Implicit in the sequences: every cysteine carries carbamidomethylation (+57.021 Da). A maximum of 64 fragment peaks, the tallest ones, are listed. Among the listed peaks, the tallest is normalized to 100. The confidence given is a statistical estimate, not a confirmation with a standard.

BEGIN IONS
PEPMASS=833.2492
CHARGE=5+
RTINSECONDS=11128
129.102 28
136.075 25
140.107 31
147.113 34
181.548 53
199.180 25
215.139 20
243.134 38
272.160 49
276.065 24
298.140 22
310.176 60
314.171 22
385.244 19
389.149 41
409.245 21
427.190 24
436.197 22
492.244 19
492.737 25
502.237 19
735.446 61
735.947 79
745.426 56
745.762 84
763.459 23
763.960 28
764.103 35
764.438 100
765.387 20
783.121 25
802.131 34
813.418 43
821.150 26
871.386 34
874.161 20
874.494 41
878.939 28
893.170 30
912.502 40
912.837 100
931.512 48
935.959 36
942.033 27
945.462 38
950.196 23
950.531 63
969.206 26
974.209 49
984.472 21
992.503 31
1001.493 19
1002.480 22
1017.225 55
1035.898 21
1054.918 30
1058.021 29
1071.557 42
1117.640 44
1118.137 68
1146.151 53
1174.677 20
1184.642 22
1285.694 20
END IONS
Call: K[+56.0262]DGNASGTTLLEALDCILPPTRPTDKPLRLPLQDVYK (less likely)
Precursor neutral mass: 4161.210 Da
Interpreted peaks: y1-H2O 129.102 | Y immonium 136.075 | y1 147.113 | a2 272.160 | y2 310.176 | int LEA 314.171 | int LDC 389.149 | y3 409.245 | b9-NH3^2+ 436.197 | b10-H2O^2+ 492.244 | b10-NH3^2+ 492.737 | y12^2+ 735.446 | y12^2+ M+1 735.947 | y19^3+ 745.426 | y19^3+ M+1 745.762 | y20^3+ 783.121 | b9-NH3 871.386 | y22^3+ 874.161 | y22^3+ M+1 874.494 | y23^3+ 912.502 | y23^3+ M+1 912.837 | y24^3+ 950.196 | y24^3+ M+1 950.531 | b10-NH3 984.472 | b10 1001.493 | y19^2+ 1117.640 | y19^2+ M+1 1118.137

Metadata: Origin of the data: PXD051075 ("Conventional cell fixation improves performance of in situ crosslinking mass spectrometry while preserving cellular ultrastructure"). The study covers Escherichia coli and Homo sapiens. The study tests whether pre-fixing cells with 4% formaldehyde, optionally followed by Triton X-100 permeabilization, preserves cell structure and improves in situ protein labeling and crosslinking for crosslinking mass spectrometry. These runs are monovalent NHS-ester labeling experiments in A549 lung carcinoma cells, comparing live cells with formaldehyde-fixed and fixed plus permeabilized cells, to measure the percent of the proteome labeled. Cleavage enzyme: trypsin. Run on Orbitrap Eclipse, fragmented with HCD.